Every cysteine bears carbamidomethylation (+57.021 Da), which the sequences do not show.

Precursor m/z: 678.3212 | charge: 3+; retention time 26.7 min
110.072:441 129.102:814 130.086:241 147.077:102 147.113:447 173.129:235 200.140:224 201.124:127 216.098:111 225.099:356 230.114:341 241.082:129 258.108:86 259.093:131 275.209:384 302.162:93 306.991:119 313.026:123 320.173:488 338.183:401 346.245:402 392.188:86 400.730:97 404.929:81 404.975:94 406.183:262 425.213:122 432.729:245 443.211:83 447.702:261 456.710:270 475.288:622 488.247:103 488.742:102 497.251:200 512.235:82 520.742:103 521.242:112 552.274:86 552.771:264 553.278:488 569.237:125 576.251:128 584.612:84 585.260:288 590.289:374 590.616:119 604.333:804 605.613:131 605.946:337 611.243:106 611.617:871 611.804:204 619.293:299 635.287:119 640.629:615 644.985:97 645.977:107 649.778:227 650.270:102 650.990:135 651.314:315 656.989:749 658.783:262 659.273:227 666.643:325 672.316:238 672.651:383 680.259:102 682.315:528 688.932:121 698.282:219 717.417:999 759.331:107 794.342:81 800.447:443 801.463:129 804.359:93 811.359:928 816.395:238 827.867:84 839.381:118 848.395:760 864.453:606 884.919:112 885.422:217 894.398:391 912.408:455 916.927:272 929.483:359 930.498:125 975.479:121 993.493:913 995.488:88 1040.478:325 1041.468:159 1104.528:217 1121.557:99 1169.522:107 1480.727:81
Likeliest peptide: ISHSQEETQEM[Oxidation]LEEAKK (confidence 0.99)
Calculated monoisotopic mass: 2031.9419 Da
Precursor error: -0.1 ppm
Bonds covered: 16 of 16
Observed mass: 2031.942 Da
Order not fixed by the main ion series: none
Peak annotations: 110.072 H immonium | 129.102 y1-H2O | 130.086 y1-NH3 | 147.113 y1 | 173.129 a2 | 200.140 internal AK | 201.124 b2 | 216.098 internal SQ | 225.099 internal SH | 230.114 internal TQ | 241.082 internal EE-H2O | 258.108 internal QE | 259.093 internal EE | 275.209 y2 | 320.173 b3-H2O | 338.183 b3 | 346.245 y3 | 400.730 y7-CH4SO 2+ | 406.183 b7 2+ | 425.213 b4 | 432.729 y7 2+ | 447.702 b8-H2O 2+ | 456.710 b8 2+ | 475.288 y4 | 488.247 y8-H2O 2+ | 488.742 y8-NH3 2+ | 497.251 y8 2+ | 520.742 b9 2+ | 521.242 b9 2+ M+1 | 552.274 y9-H2O 2+ | 552.771 y9-NH3 2+ | 553.278 b5 | 576.251 b10-H2O 2+ | 585.260 b10 2+ | 604.333 y5 | 611.617 y15 3+ | 611.804 y10 2+ | 640.629 y16 3+ | 649.778 b11-H2O 2+ | 650.270 b11-NH3 2+ | 656.989 precursor-CH4SO 3+ | 658.783 b11 2+ | 672.316 precursor-H2O 3+ | 672.651 precursor-NH3 3+ | 682.315 b6 | 717.417 y6 | 794.342 b7-NH3 | 811.359 b7 | 816.395 y14-CH4SO 2+ | 839.381 y14-H2O 2+ | 848.395 y14 2+ | 864.453 y7 | 884.919 y15-CH4SO 2+ | 885.422 y15-CH4SO 2+ M+1 | 894.398 b8-H2O | 912.408 b8 | 916.927 y15 2+ | 975.479 y8-H2O | 993.493 y8 | 1040.478 b9 | 1104.528 y9-NH3 | 1121.557 y9 | 1169.522 b10

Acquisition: Source organism: Homo sapiens. The method of fragmentation was HCD.